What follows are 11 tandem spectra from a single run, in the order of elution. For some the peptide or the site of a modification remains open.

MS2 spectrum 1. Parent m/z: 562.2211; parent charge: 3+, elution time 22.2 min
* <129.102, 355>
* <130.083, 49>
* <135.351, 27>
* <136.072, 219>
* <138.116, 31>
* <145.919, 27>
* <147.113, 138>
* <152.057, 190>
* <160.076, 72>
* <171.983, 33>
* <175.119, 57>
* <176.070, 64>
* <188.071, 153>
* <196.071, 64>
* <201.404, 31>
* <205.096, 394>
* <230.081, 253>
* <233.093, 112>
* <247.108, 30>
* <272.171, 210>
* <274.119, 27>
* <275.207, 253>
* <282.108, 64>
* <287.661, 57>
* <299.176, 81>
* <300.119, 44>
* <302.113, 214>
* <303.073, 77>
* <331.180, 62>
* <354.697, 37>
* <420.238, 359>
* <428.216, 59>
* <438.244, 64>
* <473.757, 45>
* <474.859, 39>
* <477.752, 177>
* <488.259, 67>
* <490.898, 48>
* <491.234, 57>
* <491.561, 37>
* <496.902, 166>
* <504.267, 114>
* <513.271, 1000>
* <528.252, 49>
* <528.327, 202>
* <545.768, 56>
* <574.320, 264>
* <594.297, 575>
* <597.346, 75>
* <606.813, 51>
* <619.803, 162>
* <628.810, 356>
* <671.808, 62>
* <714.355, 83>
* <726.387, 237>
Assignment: S[Phospho]YS[Phospho]PDGKESPSDKK, probability 0.98
Ion assignments:
129.102: y1-H2O
147.113: y1
233.093: b2-H3PO4
275.207: y2
282.108: internal-PSD-H2O
287.661: y5^2+
300.119: internal-PSD
303.073: a2
331.180: y6^2+
428.216: internal-PSDK
488.259: y9^2+
545.768: y10^2+
574.320: y5
594.297: y11^2+
628.810: y12-H3PO4^2+

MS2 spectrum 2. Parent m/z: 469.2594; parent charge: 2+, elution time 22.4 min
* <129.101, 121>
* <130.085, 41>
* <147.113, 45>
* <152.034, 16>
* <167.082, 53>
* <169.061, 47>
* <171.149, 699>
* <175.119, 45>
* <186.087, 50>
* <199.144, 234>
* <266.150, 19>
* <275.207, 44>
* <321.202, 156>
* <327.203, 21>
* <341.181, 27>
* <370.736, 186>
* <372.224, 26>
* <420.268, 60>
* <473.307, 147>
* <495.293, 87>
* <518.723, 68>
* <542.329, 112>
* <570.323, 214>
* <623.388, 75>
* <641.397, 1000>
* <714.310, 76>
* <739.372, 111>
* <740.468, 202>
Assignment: VVVS[Phospho]PTKK, probability 0.99
Ion assignments:
129.101: y1-H2O
130.085: y1-NH3
147.113: y1
171.149: a2
199.144: b2
275.207: y2
321.202: y6-H3PO4^2+
327.203: internal-PTK
370.736: y7-H3PO4^2+
420.268: precursor-H3PO4^2+
473.307: y4
542.329: y5-H3PO4
641.397: y6-H3PO4
739.372: y6
740.468: y7-H3PO4

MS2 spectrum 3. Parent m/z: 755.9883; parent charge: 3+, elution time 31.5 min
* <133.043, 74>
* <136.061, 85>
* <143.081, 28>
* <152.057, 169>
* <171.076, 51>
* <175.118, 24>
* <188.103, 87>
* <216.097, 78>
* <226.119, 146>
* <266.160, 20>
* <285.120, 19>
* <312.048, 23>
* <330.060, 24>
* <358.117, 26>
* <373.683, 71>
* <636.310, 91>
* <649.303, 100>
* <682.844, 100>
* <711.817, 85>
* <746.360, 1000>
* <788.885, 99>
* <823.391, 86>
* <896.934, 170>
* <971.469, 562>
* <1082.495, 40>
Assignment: NTC[Carbamidomethyl]FS[Phospho]PDHKQPQPGTAGGMR, probability 0.90
Ion assignments:
133.043: immonium C(cam)
175.118: y1
188.103: a2
216.097: b2
226.119: internal-QP
266.160: internal-HK
358.117: b3-H2O
373.683: y8^2+
649.303: y7
682.844: y13^2+
711.817: b12-H3PO4^2+
746.360: y8
788.885: y15^2+
823.391: y16-H3PO4^2+
896.934: y17-H3PO4^2+
971.469: y10
1082.495: y11-NH3

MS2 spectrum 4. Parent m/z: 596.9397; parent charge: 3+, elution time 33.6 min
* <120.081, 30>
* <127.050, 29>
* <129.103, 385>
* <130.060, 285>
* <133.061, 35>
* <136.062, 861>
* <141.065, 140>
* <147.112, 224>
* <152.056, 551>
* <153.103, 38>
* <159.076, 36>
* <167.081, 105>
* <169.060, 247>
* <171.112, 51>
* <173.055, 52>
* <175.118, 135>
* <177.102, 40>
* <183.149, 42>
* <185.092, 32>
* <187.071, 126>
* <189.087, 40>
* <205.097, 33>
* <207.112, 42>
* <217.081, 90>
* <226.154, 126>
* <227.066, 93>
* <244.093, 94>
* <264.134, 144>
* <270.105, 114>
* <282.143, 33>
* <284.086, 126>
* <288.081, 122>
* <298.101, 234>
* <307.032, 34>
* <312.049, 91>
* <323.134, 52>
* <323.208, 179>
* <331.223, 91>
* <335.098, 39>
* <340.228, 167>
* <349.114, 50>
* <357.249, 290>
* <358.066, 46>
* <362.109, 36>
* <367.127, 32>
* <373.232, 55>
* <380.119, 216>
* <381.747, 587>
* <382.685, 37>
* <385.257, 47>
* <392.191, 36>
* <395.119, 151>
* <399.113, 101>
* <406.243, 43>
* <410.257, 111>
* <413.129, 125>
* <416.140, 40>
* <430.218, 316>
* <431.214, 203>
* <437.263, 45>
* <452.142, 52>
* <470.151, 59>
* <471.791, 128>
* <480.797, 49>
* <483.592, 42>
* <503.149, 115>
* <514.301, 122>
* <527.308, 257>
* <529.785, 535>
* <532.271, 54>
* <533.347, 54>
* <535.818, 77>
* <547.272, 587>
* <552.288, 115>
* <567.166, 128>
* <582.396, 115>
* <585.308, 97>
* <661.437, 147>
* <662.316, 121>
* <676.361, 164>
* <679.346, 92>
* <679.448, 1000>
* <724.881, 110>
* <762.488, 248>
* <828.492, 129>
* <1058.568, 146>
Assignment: EGEDGDQPTT[Phospho]PPKPLK, probability 0.90
Ion assignments:
129.103: y1-H2O
147.112: y1
159.076: a2
169.060: b2-H2O
187.071: b2
288.081: internal-DGD
298.101: b3-H2O
323.208: internal-PPK
340.228: y6^2+
357.249: y3
362.109: internal-PTT[Phospho]-H2O
380.119: internal-PTT[Phospho]
381.747: y7-H3PO4^2+
413.129: b4-H2O
416.140: internal-DGDQ
470.151: b5-H2O
480.797: y9-H3PO4^2+
529.785: y9^2+
533.347: internal-PPKPL
582.396: y5
679.448: y6
762.488: y7-H3PO4
1058.568: y9

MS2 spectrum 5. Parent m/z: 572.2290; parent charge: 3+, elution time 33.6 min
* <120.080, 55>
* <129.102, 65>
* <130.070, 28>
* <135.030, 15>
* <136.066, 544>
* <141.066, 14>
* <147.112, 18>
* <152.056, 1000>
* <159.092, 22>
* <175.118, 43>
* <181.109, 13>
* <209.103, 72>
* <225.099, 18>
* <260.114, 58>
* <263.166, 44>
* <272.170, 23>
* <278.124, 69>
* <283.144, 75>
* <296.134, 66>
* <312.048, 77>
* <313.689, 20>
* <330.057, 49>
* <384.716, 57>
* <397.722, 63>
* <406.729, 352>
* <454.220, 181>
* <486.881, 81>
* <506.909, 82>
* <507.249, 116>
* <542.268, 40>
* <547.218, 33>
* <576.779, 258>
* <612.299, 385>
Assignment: ASHAS[Phospho]S[Phospho]SDWTPRPR, probability 0.35; else ASHAS[Phospho]SS[Phospho]DWTPRPR, probability 0.25; else AS[Phospho]HASS[Phospho]SDWTPRPR, probability 0.15; else AS[Phospho]HASSS[Phospho]DWTPRPR, probability 0.15
Ion assignments (first sequence):
141.066: b2-H2O
159.092: immonium W
175.118: y1
263.166: y4^2+
272.170: y2
278.124: b3-H2O
296.134: b3
313.689: y5^2+
397.722: y6-H2O^2+
406.729: y6^2+
542.268: y9-H3PO4^2+

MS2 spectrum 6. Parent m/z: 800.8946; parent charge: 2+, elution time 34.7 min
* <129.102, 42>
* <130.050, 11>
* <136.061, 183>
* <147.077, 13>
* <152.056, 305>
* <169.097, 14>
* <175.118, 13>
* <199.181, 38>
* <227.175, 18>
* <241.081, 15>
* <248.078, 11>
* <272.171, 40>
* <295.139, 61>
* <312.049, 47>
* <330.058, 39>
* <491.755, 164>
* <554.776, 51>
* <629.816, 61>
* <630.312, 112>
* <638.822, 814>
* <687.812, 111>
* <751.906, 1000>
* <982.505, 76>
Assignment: LLPAGS[Phospho]PSPGSERPR, probability 0.90
Ion assignments:
169.097: internal-PA
175.118: y1
199.181: a2
227.175: b2
272.171: y2
491.755: y9^2+
554.776: y11-H3PO4^2+
638.822: y13-H3PO4^2+
687.812: y13^2+
751.906: precursor-H3PO4^2+
982.505: y9

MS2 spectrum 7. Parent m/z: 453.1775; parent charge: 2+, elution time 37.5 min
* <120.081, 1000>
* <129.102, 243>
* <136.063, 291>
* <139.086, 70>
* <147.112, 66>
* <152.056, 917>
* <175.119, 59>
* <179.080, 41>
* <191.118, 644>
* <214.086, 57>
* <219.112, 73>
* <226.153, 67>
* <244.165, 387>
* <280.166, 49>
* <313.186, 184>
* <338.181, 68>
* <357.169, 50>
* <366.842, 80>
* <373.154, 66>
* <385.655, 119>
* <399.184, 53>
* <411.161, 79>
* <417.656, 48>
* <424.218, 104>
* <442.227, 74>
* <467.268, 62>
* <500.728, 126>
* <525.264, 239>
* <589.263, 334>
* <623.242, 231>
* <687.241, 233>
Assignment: AFM[Oxidation]ES[Phospho]PK, probability 0.99
Ion assignments:
120.081: immonium F
129.102: y1-H2O
147.112: y1
191.118: a2
219.112: b2
226.153: y2-H2O
244.165: y2
313.186: y3-H3PO4
411.161: y3
417.656: y6^2+
442.227: y4-H3PO4
589.263: y5-H3PO4
623.242: y5-CH4SO
687.241: y5

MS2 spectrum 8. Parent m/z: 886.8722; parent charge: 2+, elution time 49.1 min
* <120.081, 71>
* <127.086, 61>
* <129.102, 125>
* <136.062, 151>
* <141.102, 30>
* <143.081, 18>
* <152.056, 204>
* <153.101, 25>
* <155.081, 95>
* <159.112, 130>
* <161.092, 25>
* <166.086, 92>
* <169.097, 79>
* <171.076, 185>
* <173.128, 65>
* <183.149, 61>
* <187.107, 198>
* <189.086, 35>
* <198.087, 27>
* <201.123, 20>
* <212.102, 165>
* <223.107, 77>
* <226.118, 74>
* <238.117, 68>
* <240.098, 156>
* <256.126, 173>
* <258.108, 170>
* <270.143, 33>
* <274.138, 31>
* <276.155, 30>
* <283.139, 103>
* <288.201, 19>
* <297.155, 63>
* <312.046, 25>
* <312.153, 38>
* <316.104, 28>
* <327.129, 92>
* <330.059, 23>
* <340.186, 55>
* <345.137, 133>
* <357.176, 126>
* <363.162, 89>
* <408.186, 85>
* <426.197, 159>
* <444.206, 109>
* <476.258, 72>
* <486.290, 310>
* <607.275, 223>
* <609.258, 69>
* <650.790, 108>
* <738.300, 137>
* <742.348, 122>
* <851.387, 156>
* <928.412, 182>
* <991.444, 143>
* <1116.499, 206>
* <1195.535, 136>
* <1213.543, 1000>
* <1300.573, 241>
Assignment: VSSTSPSTGEHELS[Phospho]AGF, probability 0.98
Ion assignments:
120.081: immonium F
159.112: a2
161.092: internal-ST-CO
166.086: y1
169.097: b2-H2O
171.076: internal-ST-H2O
187.107: b2
189.086: internal-ST
223.107: y2
256.126: b3-H2O
274.138: b3
357.176: b4-H2O
363.162: y4-H3PO4
444.206: b5-H2O
476.258: y5-H3PO4
607.275: y12-H3PO4^2+
650.790: y13-H3PO4^2+
742.348: y7-H3PO4
928.412: y9-H3PO4
1116.499: y11-H3PO4
1213.543: y12-H3PO4
1300.573: y13-H3PO4

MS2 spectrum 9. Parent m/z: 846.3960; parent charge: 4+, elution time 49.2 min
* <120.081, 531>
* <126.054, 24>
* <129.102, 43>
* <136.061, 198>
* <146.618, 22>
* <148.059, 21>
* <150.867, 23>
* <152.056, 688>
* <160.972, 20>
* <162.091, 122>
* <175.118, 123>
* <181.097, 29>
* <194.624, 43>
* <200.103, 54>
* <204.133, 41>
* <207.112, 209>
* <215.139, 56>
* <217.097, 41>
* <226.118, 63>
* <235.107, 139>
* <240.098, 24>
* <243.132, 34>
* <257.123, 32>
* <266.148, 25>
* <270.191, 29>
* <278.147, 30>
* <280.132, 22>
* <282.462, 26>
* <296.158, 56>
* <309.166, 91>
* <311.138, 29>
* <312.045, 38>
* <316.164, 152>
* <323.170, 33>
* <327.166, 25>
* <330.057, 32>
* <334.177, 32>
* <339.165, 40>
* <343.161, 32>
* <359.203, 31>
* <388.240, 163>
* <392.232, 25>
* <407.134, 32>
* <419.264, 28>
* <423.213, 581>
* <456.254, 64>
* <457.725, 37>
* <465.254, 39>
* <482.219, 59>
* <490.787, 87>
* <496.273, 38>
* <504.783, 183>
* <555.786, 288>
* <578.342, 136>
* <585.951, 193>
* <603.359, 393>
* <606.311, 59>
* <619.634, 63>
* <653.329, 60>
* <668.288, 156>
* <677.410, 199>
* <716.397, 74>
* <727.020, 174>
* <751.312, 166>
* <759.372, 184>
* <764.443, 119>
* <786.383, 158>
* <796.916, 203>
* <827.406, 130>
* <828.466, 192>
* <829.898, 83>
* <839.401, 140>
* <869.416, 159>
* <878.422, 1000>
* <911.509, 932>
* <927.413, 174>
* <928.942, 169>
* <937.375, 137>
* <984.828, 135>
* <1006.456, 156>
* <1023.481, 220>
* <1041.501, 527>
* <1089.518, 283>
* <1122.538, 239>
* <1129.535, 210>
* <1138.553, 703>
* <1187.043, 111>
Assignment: FSVIRPQT[Phospho]PPPQTPSSC[Carbamidomethyl]LTPVS[Phospho]PGTSDGRR, probability 0.90
Ion assignments:
120.081: immonium F
175.118: y1
194.624: y3^2+
207.112: a2
215.139: internal-LT
217.097: b2-H2O
226.118: internal-PQ
235.107: b2
243.132: y4-H2O^2+
270.191: internal-IR
316.164: b3-H2O
323.170: internal-PPQ
327.166: internal-PQT
334.177: b3
343.161: internal-PGTS
388.240: y3
407.134: internal-PQT[Phospho]
423.213: y8^2+
456.254: b8-H3PO4^2+
457.725: y9-H3PO4^2+
504.783: b9-H3PO4^2+
555.786: y11-H3PO4^2+
603.359: b5
606.311: y12-H3PO4^2+
786.383: y15-H3PO4^2+
827.406: y8-H2O
828.466: b7
829.898: y16-H3PO4^2+
878.422: y17-H3PO4^2+
911.509: b8-H3PO4
927.413: y17^2+
928.942: y18-H3PO4^2+
1041.501: y20-H3PO4^2+
1089.518: b9-NH3
1138.553: y22-H3PO4^2+

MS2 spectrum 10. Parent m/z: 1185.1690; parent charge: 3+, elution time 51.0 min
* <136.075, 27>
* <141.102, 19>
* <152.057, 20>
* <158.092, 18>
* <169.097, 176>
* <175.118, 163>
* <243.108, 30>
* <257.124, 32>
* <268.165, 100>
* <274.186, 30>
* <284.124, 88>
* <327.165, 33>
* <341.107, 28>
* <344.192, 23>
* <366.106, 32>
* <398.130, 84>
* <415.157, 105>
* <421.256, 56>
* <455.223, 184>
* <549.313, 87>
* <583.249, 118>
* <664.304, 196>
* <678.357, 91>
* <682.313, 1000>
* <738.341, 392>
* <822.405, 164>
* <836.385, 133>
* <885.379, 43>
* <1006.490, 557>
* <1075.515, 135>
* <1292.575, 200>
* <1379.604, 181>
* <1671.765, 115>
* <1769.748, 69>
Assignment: GGQGDPAVPT[Phospho]QQPADPSTPEQQNS[Phospho]PSGSEQFVR, probability 0.40; else GGQGDPAVPTQQPADPST[Phospho]PEQQNS[Phospho]PSGSEQFVR, probability 0.25; else GGQGDPAVPTQQPADPS[Phospho]TPEQQNS[Phospho]PSGSEQFVR, probability 0.20
Ion assignments (first sequence):
141.102: internal-PA-CO
158.092: y1-NH3
169.097: internal-PA
175.118: y1
243.108: b3
257.124: internal-QQ
268.165: internal-PAV
274.186: y2
284.124: internal-DPA
398.130: b5-NH3
415.157: b5
421.256: y3
455.223: y8^2+
549.313: y4
583.249: b7
664.304: b8-H2O
678.357: y5
682.313: b8
822.405: y7
836.385: y15-H3PO4^2+
885.379: y15^2+
1006.490: y9
1075.515: y10-H3PO4
1671.765: y15-H3PO4
1769.748: y15

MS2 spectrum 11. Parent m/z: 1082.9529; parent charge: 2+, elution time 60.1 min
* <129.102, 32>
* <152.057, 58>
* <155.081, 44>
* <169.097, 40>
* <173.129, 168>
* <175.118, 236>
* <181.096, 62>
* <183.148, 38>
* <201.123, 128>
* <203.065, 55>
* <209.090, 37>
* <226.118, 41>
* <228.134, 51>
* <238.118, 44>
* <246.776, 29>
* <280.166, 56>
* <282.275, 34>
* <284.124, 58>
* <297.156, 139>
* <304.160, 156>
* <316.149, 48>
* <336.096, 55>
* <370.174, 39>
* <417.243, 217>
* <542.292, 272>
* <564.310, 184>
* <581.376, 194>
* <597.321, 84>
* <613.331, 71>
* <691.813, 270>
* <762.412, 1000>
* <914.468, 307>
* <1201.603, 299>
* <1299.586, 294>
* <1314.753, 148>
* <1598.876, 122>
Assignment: TVDS[Phospho]QGPTPVC[Carbamidomethyl]T[Phospho]PTFLER, probability 0.55; else TVDSQGPT[Phospho]PVC[Carbamidomethyl]T[Phospho]PTFLER, probability 0.30
Ion assignments (first sequence):
155.081: internal-GP
173.129: a2
175.118: y1
201.123: b2
304.160: y2
316.149: b3
417.243: y3
564.310: y4
691.813: y11-H2O^2+
762.412: y6
1201.603: y10-H3PO4
1299.586: y10

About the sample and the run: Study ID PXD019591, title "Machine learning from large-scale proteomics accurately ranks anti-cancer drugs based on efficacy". Sample from Homo sapiens. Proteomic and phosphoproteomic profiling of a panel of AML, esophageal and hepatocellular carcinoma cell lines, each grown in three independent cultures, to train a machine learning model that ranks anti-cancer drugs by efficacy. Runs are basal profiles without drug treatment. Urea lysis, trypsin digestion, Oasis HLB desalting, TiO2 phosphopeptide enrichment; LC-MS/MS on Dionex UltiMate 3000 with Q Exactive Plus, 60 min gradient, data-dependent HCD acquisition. Recorded for this sample: material: cancer cell line. The digest was prepared with trypsin. Instrument for these spectra: Q Exactive Plus.